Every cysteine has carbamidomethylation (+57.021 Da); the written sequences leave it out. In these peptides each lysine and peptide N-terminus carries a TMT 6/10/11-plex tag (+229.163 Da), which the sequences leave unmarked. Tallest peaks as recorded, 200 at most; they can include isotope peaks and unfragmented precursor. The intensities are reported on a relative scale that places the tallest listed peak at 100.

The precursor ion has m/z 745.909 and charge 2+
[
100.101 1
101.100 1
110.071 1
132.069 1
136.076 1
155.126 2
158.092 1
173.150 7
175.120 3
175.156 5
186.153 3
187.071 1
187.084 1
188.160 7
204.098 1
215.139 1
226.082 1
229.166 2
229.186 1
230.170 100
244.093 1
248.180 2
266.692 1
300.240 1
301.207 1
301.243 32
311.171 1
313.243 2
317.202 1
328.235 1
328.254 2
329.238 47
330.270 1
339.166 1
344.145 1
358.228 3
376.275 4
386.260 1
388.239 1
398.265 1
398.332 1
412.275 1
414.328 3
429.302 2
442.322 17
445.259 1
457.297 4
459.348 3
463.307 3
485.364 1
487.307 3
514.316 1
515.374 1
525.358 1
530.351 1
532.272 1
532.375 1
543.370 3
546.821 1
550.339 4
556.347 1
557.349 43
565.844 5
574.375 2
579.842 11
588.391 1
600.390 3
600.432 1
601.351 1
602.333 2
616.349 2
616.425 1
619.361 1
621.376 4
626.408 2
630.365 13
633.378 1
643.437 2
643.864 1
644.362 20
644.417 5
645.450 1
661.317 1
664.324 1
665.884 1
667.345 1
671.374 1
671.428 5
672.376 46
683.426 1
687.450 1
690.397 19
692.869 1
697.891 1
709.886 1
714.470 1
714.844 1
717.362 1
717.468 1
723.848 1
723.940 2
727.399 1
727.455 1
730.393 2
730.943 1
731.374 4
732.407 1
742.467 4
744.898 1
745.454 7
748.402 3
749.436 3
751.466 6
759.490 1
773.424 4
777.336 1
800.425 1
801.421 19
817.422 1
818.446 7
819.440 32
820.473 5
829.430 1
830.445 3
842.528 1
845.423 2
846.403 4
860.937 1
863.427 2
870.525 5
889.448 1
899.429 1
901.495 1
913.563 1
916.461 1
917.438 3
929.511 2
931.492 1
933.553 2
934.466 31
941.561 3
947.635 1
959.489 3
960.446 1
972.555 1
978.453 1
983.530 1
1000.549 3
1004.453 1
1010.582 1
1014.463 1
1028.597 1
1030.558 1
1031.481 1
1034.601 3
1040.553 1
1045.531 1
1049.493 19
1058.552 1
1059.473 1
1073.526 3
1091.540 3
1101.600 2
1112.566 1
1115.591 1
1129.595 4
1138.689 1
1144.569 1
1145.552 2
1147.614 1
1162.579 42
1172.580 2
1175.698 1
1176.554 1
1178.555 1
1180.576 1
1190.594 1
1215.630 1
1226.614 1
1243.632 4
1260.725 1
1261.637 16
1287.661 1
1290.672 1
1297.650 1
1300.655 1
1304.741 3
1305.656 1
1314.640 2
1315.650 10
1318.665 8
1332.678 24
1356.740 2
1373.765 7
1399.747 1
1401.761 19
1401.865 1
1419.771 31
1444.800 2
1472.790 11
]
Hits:
  VLDDEKENA [0.99]
Mods: only the fixed ones
Share of listed intensity explained: 59%
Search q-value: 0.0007
Observed mass: 1489.803 Da
Order not fixed by the main ion series: none
What each peak is: 230.17 -> whole tag, 329.24 -> b1, 672.38 -> b4, 557.35 -> b3, 1162.58 -> y8, 819.44 -> y5, 301.24 -> a1, 934.47 -> y6, 644.36 -> b7^2, 1401.76 -> b8, 690.40 -> y4, 801.42 -> b5, 1049.49 -> y7, 442.32 -> b2, 579.84 -> b6^2, 1373.77 -> a8, 773.42 -> a5, 731.37 -> internal-DEKE, 414.33 -> a2, 487.31 -> internal-EK, 917.44 -> y6-NH3, 602.33 -> internal-DEK, 616.35 -> internal-EKE, 730.39 -> internal-EKEN, 1145.55 -> y8-NH3, 916.46 -> y6-H2O, 1144.57 -> y8-H2O, 717.36 -> internal-DDEK, 1031.48 -> y7-H2O, 601.35 -> internal-KEN, 204.10 -> y2, 692.87 -> b8-NH3^2, 344.15 -> internal-LDD, 244.09 -> internal-EN, 226.08 -> internal-EN-H2O, 187.07 -> y2-NH3

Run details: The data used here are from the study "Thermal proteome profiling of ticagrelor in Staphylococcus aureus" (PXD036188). Sample organism: Staphylococcus aureus. Proteins were subjected to digestion with trypsin. Acquisition was done on Q Exactive.